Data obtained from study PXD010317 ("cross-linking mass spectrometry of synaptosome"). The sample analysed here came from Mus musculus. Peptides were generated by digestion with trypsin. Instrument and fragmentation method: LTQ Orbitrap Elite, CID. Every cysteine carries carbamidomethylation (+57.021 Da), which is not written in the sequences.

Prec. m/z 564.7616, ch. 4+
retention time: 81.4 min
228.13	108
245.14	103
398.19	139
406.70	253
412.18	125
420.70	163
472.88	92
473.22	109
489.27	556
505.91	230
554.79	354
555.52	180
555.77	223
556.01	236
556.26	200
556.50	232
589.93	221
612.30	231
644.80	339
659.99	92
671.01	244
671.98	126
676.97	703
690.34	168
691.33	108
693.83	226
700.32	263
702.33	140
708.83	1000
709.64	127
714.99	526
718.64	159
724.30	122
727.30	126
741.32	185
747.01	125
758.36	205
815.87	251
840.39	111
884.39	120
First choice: LNMHMNVQN(-17.03)GKWESDPSGTK (0.35)
Interpreted peaks: [(228.13, "b_2"), (245.14, "y_5^2+"), (412.18, "b_7-NH3^2+"), (420.70, "b_7^2+"), (472.88, "y_13^3+"), (473.22, "int MNVQ"), (489.27, "y_5"), (505.91, "y_14^3+"), (589.93, "b_15^3+"), (644.80, "y_12^2+"), (676.97, "y_18^3+"), (691.33, "y_7"), (700.32, "y_13-NH3^2+"), (708.83, "y_13^2+"), (714.99, "y_19^3+"), (724.30, "b_6-NH3"), (741.32, "b_6"), (758.36, "y_14^2+"), (840.39, "b_7"), (884.39, "b_15^2+")]